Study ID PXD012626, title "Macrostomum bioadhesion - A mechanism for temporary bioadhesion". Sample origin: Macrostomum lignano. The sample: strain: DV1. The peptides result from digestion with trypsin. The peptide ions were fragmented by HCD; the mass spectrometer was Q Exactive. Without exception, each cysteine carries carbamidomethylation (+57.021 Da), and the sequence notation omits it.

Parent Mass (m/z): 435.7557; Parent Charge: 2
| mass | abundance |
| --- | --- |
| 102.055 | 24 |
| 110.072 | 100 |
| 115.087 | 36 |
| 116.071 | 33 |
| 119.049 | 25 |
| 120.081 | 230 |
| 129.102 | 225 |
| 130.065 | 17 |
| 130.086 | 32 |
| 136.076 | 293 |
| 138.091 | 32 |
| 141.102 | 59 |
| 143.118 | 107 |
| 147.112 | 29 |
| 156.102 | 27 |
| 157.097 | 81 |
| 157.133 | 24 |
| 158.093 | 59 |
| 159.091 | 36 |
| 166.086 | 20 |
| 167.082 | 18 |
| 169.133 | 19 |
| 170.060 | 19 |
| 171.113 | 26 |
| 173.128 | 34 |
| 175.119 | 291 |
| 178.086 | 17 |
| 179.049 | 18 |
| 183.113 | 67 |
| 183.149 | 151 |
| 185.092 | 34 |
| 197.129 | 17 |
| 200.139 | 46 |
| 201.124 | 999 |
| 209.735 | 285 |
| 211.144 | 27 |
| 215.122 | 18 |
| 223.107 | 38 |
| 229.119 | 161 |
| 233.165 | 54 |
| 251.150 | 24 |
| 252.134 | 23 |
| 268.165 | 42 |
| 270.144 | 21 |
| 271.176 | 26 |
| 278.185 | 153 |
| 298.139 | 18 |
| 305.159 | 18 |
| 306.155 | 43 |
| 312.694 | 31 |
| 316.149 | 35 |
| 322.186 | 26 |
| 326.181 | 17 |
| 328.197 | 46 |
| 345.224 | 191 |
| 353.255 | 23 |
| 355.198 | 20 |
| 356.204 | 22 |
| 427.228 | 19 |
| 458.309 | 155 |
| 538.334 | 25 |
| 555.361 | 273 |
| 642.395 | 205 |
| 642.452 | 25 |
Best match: DLSPIGIR
Match confidence: very high, 98%
Mods: none
Calculated mass: 869.4971 Da
Error: -0.3 ppm
Intensity explained: 60%
Bond coverage: 5 of 7
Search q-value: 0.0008
Residues the ladder does not order: D1-L2, G6-I7
Annotation:
175.119,y1
345.224,y3
458.309,y4
555.361,y5
278.185,y5 2+
642.395,y6
229.119,b2
316.149,b3
158.093,y1-NH3
271.176,y2-NH3
328.197,y3-NH3
538.334,y5-NH3
312.694,y6-H2O 2+
298.139,b3-H2O
201.124,a2
143.118,int. IG-CO
157.097,int. SP-CO
167.082,int. SP-H2O
171.113,int. IG
183.149,int. PI-CO
185.092,int. SP
211.144,int. PI
268.165,int. PIG
355.198,int. SPIG